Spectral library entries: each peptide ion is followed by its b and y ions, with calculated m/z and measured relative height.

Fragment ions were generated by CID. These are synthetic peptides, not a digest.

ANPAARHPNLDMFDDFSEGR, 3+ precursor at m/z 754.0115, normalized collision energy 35
```
232.140	2 y2
355.659	2 y6++
361.183	2 y3
408.217	4 b8++
425.214	4 b5
448.215	6 y4
465.239	8 b9++
486.707	16 y8++
521.781	12 b10++
552.227	10 y9++
579.294	33 b11++
581.315	8 b6
595.283	20 y5
609.740	4 y10++
644.814	16 b12++
666.282	4 y11++
710.310	29 y6
718.374	55 b7
723.304	8 y12++
771.830	41 y13++
775.862	10 b14++
815.427	2 b8
825.337	29 y7
833.376	10 b15++
840.360	4 y14++
906.910	4 b16++
918.410	10 y15++
929.470	4 b9
950.426	4 b17++
953.929	24 y16++
972.406	31 y8
989.447	10 y17++
1014.947	6 b18++
1037.974	100 y18++
1043.458	6 b19++
1103.446	24 y9
1218.473	10 y10
1331.557	4 y11
```

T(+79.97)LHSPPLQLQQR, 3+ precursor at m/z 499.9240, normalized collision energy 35
```
175.119	6 y1
216.586	4 b3++
260.102	1 b4++
272.664	19 y4++
295.105	2 b2
303.178	22 y2
308.628	14 b5++
336.693	22 y5++
357.155	23 b6++
393.235	2 y6++
413.697	23 b7++
431.236	65 y3
432.164	18 b3
441.761	5 y7++
477.726	97 b8++
490.288	65 y8++
519.196	4 b4
534.268	35 b9++
544.320	100 y4
598.297	16 b10++
602.333	7 y10++
616.249	3 b5
658.875	2 y11++
662.326	5 b11++
672.379	35 y5
713.302	1 b6
785.463	3 y6
826.386	15 b7
954.444	8 b8
```

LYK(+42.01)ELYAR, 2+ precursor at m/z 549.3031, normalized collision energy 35
```
175.119	3 y1
246.156	12 y2
277.155	16 b2
409.219	38 y3
411.229	55 y6++
447.260	51 b3
492.761	41 y7++
522.303	28 y4
576.303	13 b4
651.346	83 y5
689.387	15 b5
821.452	100 y6
852.450	10 b6
923.487	5 b7
984.515	4 y7
```

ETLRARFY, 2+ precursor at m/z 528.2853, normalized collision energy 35
```
182.081	10 y1
329.150	14 y2
356.698	4 y5++
364.214	42 b6++
413.240	6 y6++
437.748	50 b7++
463.764	100 y7++
485.251	12 y3
500.283	18 b4
556.288	34 y4
571.320	2 b5
727.421	4 b6
874.489	4 b7
926.521	2 y7
```

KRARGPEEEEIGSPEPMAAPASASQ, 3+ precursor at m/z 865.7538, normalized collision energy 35
```
392.178	1 y4
398.233	1 b7++
527.275	2 b9++
560.267	18 y6
591.797	5 b10++
631.305	6 y7
648.339	7 b11++
676.849	3 b12++
702.342	2 y8
720.365	7 b13++
795.458	3 b7
833.382	34 y9
930.435	8 y10
947.460	10 b17++
982.978	27 b18++
1018.497	100 b19++
1102.542	22 b21++
1146.058	8 b22++
1156.530	5 y12
1181.576	52 b23++
1182.586	11 b10
1225.092	23 b24++
1234.080	3 y24++
1300.584	3 y14
```

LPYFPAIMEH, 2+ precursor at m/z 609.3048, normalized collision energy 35
```
211.144	8 b2
285.119	2 y2
349.171	11 y6++
374.207	10 b3
416.160	9 y3
422.705	2 y7++
504.236	9 y8++
521.276	29 b4
529.244	25 y4
552.763	100 y9++
600.281	87 y5
689.366	4 b6
697.334	96 y6
802.450	3 b7
844.402	32 y7
933.490	3 b8
1007.466	44 y8
1062.533	11 b9
1104.518	2 y9
```

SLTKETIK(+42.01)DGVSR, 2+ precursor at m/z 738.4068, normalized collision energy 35
```
262.151	9 y2
302.171	6 b3
330.682	4 b6++
361.219	3 y3
387.224	5 b7++
418.241	52 y4
430.266	3 b4
459.256	2 y8++
472.277	2 b8++
529.790	4 b9++
533.268	23 y5
558.301	3 b10++
559.309	40 b5
587.825	31 y10++
607.835	7 b11++
638.349	69 y11++
651.351	3 b12++
660.356	12 b6
694.891	26 y12++
703.373	71 y6
773.440	19 b7
816.457	28 y7
917.505	81 y8
943.546	15 b8
1046.548	100 y9
1058.573	48 b9
1115.594	2 b10
1174.643	17 y10
1214.663	14 b11
1275.690	6 y11
1301.695	2 b12
```